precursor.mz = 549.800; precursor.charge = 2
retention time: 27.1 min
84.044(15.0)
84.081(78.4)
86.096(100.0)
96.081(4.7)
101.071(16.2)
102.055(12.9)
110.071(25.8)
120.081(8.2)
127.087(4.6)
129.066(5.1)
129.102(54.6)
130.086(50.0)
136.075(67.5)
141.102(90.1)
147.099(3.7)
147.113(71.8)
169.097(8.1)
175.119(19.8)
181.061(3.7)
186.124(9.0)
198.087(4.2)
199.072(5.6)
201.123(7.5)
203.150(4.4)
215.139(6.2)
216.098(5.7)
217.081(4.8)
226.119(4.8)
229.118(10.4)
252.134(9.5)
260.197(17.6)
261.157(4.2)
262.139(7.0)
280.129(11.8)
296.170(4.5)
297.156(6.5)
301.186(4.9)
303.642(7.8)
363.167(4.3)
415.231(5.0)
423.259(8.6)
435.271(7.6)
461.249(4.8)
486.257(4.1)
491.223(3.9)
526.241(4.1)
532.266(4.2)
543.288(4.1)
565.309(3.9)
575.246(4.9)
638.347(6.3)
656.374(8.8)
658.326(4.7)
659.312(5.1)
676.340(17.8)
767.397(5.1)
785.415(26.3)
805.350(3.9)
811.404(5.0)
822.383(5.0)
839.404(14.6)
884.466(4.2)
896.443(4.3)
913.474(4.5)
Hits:
1. K(+57.02)QFSQYIK, 80%
2. (+57.02)-KQFSQYIK, 10%
The site of the modification is ambiguous.
Protein: Large ribosomal subunit protein uL18 (RPL5, P46777)
Position in protein: 221-228
Taxon: Homo sapiens
Precursor neutral mass: 1097.585 Da
Peaks accounted for (first sequence):
147.113  y1+ +K
260.197  y2+ +I
423.259  y3+ +Y
638.347  y5+ +SQ
785.415  y6+ +F
913.474  y7+ +Q
461.249  b3+ +K(+57.02)QF
676.340  b5+ +SQ
839.404  b6+ +Y
129.102  y1-H2O+
130.086  y1-NH3+
767.397  y6-H2O+
896.443  y7-NH3+
296.170  b2-H2O+
297.156  b2-NH3+
658.326  b5-H2O+
659.312  b5-NH3+
822.383  b6-NH3+
811.404  a6+
198.087  internal-SQ-H2O
216.098  internal-SQ
363.167  internal-QFS
491.223  internal-QFSQ
84.044  immonium Q-NH3
84.081  immonium K-NH3
86.096  immonium L/I
101.071  immonium Q
120.081  immonium F
136.075  immonium Y

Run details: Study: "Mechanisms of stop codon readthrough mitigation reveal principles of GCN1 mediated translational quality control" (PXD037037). Species listed for the study: Caenorhabditis elegans and Homo sapiens. Protease: trypsin. Instrument and fragmentation method: Q Exactive HF, HCD.